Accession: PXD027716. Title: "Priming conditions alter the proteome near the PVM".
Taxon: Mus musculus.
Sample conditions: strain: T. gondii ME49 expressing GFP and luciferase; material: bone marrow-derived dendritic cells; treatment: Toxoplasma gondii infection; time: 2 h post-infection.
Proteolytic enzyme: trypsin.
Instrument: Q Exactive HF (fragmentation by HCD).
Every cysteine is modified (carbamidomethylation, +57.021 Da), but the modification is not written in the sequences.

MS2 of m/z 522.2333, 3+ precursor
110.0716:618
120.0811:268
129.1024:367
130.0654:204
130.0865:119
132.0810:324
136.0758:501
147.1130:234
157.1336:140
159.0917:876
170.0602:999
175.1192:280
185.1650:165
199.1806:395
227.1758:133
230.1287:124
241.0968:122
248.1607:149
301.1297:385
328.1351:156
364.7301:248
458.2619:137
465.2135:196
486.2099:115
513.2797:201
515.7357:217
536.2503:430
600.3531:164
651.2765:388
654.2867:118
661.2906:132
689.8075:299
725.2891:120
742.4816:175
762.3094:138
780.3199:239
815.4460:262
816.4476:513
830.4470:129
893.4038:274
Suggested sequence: WANYHLEN(+0.98)AGCTK 99%
Mods: deamidation on N8
Error: +0.3 ppm
Intensity explained: 54%
Source protein: Plastin-2 (Lcp1, Q61233)
Observed mass: 1563.678 Da
What each peak is:
| m/z | ion |
|---|---|
| 147.1130 | y1 |
| 248.1607 | y2 |
| 465.2135 | y4 |
| 536.2503 | y5 |
| 651.2765 | y6 |
| 780.3199 | y7 |
| 893.4038 | y8 |
| 515.7357 | y9^2 |
| 654.2867 | y11^2 |
| 689.8075 | y12^2 |
| 129.1024 | y1-H2O |
| 130.0865 | y1-NH3 |
| 762.3094 | y7-H2O |
| 328.1351 | b5-NH3^2 |
| 230.1287 | a2 |
| 301.1297 | internal-YH |
| 486.2099 | internal-ANYH |
| 110.0716 | imm(H) |
| 136.0758 | imm(Y) |
| 159.0917 | imm(W) |